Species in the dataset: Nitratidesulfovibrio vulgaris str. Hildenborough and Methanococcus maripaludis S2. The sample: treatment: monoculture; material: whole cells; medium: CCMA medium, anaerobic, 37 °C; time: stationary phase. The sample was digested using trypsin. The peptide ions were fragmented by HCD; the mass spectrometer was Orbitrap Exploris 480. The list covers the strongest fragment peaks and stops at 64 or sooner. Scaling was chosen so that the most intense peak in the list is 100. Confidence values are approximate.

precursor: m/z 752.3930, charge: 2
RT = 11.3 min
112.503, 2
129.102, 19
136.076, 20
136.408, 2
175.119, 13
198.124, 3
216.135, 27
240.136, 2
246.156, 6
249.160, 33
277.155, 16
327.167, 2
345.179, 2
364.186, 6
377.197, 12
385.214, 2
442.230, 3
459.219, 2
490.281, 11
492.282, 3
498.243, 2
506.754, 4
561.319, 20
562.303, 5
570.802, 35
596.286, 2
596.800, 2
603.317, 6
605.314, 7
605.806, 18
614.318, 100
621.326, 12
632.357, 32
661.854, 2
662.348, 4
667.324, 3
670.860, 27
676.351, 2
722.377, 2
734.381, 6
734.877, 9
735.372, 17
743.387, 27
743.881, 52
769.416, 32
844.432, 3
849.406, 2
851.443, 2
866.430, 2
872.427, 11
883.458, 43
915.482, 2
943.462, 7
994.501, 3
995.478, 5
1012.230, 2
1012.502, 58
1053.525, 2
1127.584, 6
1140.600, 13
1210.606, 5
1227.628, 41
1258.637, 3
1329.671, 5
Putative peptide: YLSKENHAALMAR 0.99
Mods: none
Molecular formula: C65H106N20O19S
Cleavages seen: 12 of 12
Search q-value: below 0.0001
Protein: DNA-directed RNA polymerase subunit Rpo1N (rpoA1, Q6LXI8)
Taxon: Methanococcus maripaludis
Explained peaks: {"614.318": "y11++", "1012.502": "y9", "743.881": "p-NH3++", "883.458": "y8", "1227.628": "y11", "570.802": "y10++", "249.160": "a2", "769.416": "y7", "632.357": "y6", "743.387": "p-H2O++", "670.860": "y12++", "216.135": "internal-SK", "561.319": "y5", "136.076": "immonium Y", "605.806": "y11-NH3++", "735.372": "b6", "277.155": "b2", "1140.600": "y10", "175.119": "y1", "621.326": "b5", "377.197": "y3", "490.281": "y4", "872.427": "b7", "605.314": "y11-H2O++", "943.462": "b8", "1127.584": "b10", "246.156": "y2", "603.317": "b5-H2O", "364.186": "b3", "995.478": "y9-NH3", "1210.606": "y11-NH3", "1329.671": "b12", "506.754": "y9++", "662.348": "y12-NH3++", "844.432": "a7", "1258.637": "b11", "492.282": "b4", "198.124": "internal-SK-H2O", "442.230": "y8++", "866.430": "y8-NH3", "345.179": "internal-SKE", "661.854": "y12-H2O++", "459.219": "internal-SKEN", "498.243": "y9-NH3++", "385.214": "y7++", "327.167": "internal-SKE-H2O"}